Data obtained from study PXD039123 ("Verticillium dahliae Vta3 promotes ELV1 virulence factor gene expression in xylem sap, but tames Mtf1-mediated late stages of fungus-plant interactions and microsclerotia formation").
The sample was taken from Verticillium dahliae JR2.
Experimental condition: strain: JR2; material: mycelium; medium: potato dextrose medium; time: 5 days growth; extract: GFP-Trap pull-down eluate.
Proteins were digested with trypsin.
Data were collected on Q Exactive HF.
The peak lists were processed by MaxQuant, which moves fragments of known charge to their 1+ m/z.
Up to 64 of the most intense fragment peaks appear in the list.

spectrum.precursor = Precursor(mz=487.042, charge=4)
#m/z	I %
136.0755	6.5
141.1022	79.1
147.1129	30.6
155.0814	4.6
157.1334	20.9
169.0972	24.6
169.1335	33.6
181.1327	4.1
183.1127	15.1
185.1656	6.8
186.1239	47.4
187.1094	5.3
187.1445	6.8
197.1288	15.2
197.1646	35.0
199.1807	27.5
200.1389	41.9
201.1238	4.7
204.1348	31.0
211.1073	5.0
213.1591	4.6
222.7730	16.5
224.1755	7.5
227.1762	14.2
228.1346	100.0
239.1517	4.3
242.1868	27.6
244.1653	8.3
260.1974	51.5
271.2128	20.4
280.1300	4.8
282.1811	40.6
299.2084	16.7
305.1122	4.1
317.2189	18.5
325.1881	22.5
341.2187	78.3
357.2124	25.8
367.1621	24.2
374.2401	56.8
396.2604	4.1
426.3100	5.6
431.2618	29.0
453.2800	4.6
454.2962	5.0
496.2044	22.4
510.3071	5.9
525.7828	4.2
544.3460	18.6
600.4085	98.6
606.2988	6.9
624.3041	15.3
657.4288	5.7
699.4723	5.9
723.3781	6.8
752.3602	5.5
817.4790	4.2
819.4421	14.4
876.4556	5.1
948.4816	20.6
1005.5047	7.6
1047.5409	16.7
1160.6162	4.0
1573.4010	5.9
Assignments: 141.10 is b2-H2O++, 147.11 is y1+, 186.12 is b1+, 242.19 is y2-H2O+, 244.17 is y4++, 260.20 is y2+, 271.21 is a2+, 282.18 is b2-NH3+, 299.21 is b2+, 325.19 is internal PVQ, 341.22 is internal LIN, 357.21 is y3-NH3+, 367.16 is internal PGPD, 374.24 is y3+, 396.26 is b3+, 453.28 is b8++, 496.20 is internal PGPDE, 600.41 is y5+, 699.47 is y6+
Best match: (+57.02)-KIPVQKPGPDEVLINIK
Confidence in the match: 70%
Other candidates: K(+57.02)IPVQKPGPDEVLINIK, probability 15%
The doubt is over which residue is modified.
Protein match: alcohol dehydrogenase (BJF96_g4110, A0A2J8CIU0)
Measured neutral mass: 1944.139 Da